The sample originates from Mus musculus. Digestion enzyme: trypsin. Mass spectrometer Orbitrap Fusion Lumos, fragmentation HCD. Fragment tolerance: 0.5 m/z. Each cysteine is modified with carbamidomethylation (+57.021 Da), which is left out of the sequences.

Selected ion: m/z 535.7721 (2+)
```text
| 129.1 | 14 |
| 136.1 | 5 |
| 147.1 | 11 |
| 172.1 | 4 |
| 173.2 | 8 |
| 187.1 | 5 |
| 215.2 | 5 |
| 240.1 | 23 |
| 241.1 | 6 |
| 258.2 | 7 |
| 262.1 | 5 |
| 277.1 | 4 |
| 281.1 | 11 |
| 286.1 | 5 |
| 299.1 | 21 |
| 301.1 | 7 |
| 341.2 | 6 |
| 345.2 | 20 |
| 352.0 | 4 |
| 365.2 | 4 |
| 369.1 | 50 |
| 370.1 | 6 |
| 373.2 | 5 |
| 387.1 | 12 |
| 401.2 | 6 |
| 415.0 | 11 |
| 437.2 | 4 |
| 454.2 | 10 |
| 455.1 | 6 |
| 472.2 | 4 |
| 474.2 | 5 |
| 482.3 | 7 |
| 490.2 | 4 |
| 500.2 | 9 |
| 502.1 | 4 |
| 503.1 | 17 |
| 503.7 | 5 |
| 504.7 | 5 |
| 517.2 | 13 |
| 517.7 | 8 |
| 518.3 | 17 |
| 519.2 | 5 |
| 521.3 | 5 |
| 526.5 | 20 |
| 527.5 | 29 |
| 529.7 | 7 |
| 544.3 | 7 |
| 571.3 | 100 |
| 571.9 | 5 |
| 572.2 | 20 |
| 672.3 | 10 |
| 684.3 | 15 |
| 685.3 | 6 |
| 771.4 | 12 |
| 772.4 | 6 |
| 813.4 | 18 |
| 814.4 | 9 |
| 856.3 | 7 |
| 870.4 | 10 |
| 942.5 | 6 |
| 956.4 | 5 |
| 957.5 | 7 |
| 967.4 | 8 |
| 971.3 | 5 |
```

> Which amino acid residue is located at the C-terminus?
K, lysine.

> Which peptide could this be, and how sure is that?
EQEIPEPTK
Estimated confidence: 0.99

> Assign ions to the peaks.
147.1: y1
345.2: y3
474.2: y4
571.3: y5
286.1: y5²⁺
684.3: y6
813.4: y7
258.2: b2
387.1: b3
500.2: b4
129.1: y1-H2O
240.1: b2-H2O
369.1: b3-H2O
482.3: b4-H2O
472.2: a4
526.5: parent-H2O²⁺
685.3: y6+i
814.4: y7+i

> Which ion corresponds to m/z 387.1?
The peak at m/z 387.1 is assigned to b3, which represents the first 3 residues (EQE), charge 1+.

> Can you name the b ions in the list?
b2, b3 and b4.

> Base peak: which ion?
The ion at m/z 571.3 is y5, corresponding to the last 5 residues (PEPTK), charge 1+.

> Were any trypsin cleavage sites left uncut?
Missed cleavages: none.